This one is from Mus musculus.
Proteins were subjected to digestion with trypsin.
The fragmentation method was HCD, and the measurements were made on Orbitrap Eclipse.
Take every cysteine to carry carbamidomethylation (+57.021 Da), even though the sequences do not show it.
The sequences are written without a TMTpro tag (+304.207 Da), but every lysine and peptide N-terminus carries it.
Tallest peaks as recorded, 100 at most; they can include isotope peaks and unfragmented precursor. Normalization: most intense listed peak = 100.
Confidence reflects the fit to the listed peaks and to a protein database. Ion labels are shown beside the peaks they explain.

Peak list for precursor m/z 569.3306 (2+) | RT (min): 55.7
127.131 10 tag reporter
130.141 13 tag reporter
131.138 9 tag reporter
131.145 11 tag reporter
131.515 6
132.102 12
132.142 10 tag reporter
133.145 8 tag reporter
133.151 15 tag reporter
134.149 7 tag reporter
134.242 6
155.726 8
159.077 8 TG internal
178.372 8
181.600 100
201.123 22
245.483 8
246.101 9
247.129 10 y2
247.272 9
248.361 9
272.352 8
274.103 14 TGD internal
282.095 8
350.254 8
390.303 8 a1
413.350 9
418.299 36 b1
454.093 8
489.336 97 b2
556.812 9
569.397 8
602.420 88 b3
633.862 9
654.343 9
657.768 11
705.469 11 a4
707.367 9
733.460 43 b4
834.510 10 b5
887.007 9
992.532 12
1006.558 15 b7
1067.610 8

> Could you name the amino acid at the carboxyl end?
Residue: leucine or isoleucine (L/I).

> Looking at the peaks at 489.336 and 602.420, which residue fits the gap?
The separation is 113.084, consistent with leucine or isoleucine (L/I) at residue mass 113.084.

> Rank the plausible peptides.
IAIMTGDI
Confidence: high, 99%